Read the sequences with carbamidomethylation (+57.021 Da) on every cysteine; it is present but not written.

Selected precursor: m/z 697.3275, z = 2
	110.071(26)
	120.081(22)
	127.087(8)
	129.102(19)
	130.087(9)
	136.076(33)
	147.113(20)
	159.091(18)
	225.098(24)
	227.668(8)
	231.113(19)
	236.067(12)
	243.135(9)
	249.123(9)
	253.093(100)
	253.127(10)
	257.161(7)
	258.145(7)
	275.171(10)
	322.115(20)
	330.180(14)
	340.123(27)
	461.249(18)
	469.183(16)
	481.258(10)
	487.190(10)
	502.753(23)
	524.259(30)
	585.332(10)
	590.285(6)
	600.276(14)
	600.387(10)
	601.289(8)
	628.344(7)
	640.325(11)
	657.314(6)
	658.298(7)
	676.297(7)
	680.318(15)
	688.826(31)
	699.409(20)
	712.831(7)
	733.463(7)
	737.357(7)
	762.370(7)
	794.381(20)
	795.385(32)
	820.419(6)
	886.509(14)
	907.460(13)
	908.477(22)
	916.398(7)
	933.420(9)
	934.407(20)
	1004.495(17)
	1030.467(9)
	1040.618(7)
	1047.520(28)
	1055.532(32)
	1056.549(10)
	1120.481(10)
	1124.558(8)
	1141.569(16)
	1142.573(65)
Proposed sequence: DHSFLGFEWQK [99%]
Molecular formula: C66H88N16O18
Bonds covered: 9 of 10
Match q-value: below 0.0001
From protein: Src kinase-associated phosphoprotein 2 (SKAP2, O75563)
Residues: 129-139
Species: Homo sapiens
Neutral mass: 1392.640 Da
Interpreted peaks: 147.113 (y_1), 275.171 (y_2), 461.249 (y_3), 590.285 (y_4), 737.357 (y_5), 794.381 (y_6), 907.460 (y_7), 1141.569 (y_9), 253.093 (b_2), 340.123 (b_3), 487.190 (b_4), 600.276 (b_5), 933.420 (b_8), 129.102 (y_1-H2O), 130.087 (y_1-NH3), 257.161 (y_2-H2O), 258.145 (y_2-NH3), 1124.558 (y_9-NH3), 322.115 (b_3-H2O), 469.183 (b_4-H2O), 225.098 (a_2), 688.826 (precursor-NH3 2+), 110.071 (imm. H), 120.081 (imm. F), 159.091 (imm. W)

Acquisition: Taxon: Homo sapiens. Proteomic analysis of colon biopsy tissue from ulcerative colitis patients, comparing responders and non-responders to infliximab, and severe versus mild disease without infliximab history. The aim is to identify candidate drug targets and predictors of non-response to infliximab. Biopsy ground in liquid nitrogen, TCA/acetone precipitation, urea solubilisation, reduction/alkylation, trypsin digestion; EASY-nLC 1200 nanoflow LC, Orbitrap Exploris 480, label-free. Peptides were generated by digestion with trypsin. The spectra come from Orbitrap Exploris 480, and fragmentation was by HCD.